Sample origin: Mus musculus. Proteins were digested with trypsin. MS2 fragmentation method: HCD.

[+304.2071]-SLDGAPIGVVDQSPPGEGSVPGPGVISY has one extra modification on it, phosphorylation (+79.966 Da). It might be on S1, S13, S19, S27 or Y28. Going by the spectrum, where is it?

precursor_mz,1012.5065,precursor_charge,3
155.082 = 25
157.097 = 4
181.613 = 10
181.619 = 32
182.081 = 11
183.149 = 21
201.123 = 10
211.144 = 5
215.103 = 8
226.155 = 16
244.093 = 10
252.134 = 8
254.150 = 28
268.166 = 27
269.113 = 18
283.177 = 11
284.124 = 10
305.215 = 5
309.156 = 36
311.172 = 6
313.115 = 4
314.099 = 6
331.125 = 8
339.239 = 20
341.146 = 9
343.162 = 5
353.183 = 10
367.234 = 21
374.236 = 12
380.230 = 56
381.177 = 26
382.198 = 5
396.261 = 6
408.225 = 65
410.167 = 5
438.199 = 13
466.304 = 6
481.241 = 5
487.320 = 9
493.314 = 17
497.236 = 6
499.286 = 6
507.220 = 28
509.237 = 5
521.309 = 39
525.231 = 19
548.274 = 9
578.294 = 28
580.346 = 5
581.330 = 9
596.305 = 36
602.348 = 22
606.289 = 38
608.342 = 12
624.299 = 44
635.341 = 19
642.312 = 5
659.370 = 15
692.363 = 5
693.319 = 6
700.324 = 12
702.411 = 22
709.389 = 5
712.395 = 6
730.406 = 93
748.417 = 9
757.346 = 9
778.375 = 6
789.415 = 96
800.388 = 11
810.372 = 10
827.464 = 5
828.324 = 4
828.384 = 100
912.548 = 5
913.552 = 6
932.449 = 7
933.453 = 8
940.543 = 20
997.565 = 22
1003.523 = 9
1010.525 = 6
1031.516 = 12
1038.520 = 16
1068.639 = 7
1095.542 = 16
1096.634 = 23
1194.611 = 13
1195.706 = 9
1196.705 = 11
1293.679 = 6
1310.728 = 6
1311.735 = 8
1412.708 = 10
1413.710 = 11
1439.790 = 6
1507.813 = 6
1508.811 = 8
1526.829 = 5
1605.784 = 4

site: S1 | peptide: [+304.2071]-S[+79.9663]LDGAPIGVVDQSPPGEGSVPGPGVISY. Agreement with b5 at 828.384, b7 at 1038.520 and b8 at 1095.542 is found for S1 but not for S13. A modification at S1 accounts for b5 at 828.384, b7 at 1038.520 and b8 at 1095.542, whereas one at S19 does not. Placement on S1 fits y6 at 635.341, y8 at 789.415 and b5 at 828.384; placement on S27 does not.

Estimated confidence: 99%
Peak annotations:
| m/z | ion |
|---|---|
| 182.08 | y1 |
| 244.09 | DGA internal |
| 252.13 | PPG internal |
| 254.15 | VPG internal |
| 268.17 | PIG internal |
| 269.11 | y2 |
| 284.12 | PGE internal |
| 305.22 | tag ion |
| 309.16 | PGPG internal |
| 311.17 | GPGV internal |
| 313.12 | DQS-H2O internal |
| 331.13 | DQS internal |
| 341.15 | DGAP internal |
| 343.16 | VDQ internal |
| 367.23 | PIGV internal |
| 381.18 | PPGE internal |
| 382.20 | y3 |
| 408.23 | PGPGV internal |
| 438.20 | PPGEG internal |
| 466.30 | PIGVV internal |
| 487.32 | b2-H3PO4 |
| 521.31 | PGPGVI internal |
| 525.23 | PPGEGS internal |
| 581.33 | PIGVVD internal |
| 602.35 | b3-H3PO4 |
| 635.34 | y6 |
| 659.37 | b4-H3PO4 |
| 692.36 | y7 |
| 700.32 | b3 |
| 730.41 | b5-H3PO4 |
| 757.35 | b4 |
| 789.42 | y8 |
| 800.39 | a5 |
| 810.37 | b5-H2O |
| 827.46 | b6-H3PO4 |
| 828.38 | b5 |
| 940.54 | b7-H3PO4 |
| 997.57 | b8-H3PO4 |
| 1010.53 | a7 |
| 1038.52 | b7 |
| 1095.54 | b8 |
| 1096.63 | b9-H3PO4 |
| 1194.61 | b9 |
| 1195.71 | b10-H3PO4 |
| 1196.71 | b10-H3PO4+i |
| 1293.68 | b10 |
| 1310.73 | b11-H3PO4 |
| 1311.74 | b11-H3PO4+i |
| 1412.71 | y15 |
| 1413.71 | y15+i |
| 1605.78 | b13-H2O |